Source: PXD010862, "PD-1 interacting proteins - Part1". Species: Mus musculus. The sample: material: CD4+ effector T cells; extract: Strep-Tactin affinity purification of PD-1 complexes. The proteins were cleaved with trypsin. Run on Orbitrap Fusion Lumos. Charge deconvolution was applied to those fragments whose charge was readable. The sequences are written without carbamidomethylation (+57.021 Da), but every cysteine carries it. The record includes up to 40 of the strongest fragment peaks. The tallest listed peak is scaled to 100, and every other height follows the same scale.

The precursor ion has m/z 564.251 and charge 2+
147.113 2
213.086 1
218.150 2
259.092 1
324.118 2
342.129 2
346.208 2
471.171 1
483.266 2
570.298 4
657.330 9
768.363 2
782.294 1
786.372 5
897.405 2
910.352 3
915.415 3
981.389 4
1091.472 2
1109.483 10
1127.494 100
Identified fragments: 147.113 (y1) | 213.086 (b2) | 218.150 (y2) | 324.118 (b3-H2O) | 342.129 (b3) | 346.208 (y3) | 471.171 (b4) | 483.266 (y4) | 570.298 (y5) | 657.330 (y6) | 768.363 (y7-H2O) | 782.294 (b7) | 786.372 (y7) | 897.405 (y8-H2O) | 910.352 (b8) | 915.415 (y8) | 981.389 (b9) | 1127.494 (p)
Hits:
#1 (-17.03)-QTEESSHQAK: 0.99
Chemical formula: C45H70N14O20
Theoretical neutral mass: 1126.4891 Da
Intensity explained: 91%
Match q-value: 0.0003
Source protein: Lymphocyte-specific protein 1 (Lsp1, P19973)
Residues: 121-130
Precursor neutral mass: 1126.487 Da